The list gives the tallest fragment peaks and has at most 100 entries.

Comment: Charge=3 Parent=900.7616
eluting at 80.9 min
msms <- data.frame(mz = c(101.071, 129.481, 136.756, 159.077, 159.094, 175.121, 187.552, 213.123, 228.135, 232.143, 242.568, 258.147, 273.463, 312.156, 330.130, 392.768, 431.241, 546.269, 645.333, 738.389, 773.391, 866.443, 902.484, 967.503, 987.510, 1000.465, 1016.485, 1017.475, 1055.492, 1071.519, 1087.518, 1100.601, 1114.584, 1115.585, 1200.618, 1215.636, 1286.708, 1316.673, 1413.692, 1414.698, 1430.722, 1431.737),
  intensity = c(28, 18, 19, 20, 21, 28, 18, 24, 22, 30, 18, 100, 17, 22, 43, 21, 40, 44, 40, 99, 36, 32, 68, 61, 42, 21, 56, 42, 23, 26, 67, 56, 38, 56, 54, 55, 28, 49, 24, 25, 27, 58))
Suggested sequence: EAEINWDPVDMTVLANEQVDAQGR (90%)
Calculated mass: 2699.2497 Da | Cleavages seen: 10 of 23 | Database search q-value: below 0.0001 | Protein match: Leucine--tRNA ligase, mitochondrial (NAM2, P11325) | Position in protein: 167-190 | Taxon: Saccharomyces cerevisiae | Measured neutral mass: 2699.263 Da | Stretches of unproven order: E1-E3, I4-V13, N16-E17, A21-Q22
Fragment ions: [(1087.52, "y10"), (1016.49, "y9"), (1200.62, "y11"), (546.27, "y5"), (330.13, "b3"), (645.33, "y6"), (431.24, "y4"), (773.39, "y7"), (232.14, "y2"), (175.12, "y1"), (101.07, "imm. Q"), (312.16, "internal DPV"), (159.09, "imm. W")]

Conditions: The material is from Saccharomyces cerevisiae. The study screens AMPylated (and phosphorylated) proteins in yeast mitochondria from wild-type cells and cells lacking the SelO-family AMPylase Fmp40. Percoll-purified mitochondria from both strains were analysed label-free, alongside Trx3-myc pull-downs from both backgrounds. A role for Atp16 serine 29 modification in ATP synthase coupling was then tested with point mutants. The peptides come from proteins digested with trypsin. MS/MS fragmentation: HCD.